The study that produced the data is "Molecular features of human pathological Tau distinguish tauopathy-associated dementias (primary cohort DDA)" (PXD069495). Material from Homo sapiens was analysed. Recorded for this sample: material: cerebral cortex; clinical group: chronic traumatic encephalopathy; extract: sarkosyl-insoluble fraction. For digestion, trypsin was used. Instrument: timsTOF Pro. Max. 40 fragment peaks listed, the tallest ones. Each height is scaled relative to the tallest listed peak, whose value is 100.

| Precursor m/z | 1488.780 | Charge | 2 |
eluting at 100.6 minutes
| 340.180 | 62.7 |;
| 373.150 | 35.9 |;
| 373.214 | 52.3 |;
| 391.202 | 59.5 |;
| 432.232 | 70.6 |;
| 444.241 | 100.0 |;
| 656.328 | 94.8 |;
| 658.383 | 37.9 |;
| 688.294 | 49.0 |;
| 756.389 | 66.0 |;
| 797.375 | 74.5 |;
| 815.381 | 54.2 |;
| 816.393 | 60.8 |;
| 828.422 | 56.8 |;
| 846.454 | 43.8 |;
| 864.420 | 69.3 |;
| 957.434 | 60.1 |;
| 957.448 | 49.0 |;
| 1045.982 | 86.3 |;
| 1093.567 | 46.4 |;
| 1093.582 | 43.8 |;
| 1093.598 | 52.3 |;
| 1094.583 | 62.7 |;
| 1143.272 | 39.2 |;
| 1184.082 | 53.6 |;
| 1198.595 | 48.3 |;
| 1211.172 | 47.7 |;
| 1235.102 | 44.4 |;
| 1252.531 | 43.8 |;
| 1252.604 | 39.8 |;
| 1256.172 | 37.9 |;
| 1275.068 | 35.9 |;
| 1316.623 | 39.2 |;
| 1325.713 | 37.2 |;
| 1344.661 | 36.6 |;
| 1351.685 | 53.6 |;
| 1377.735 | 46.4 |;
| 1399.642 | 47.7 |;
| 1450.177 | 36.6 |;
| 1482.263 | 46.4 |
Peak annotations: y3 (373.214), y4 (444.241), y6 (656.328), y10 (1093.582), b9 (815.381), b9-18 (797.375)
Best hit: GGQTVDSGLPLLSVSDPFIPLQVPDAPEK
Conf.: 0.60
Measured neutral mass: 2975.545 Da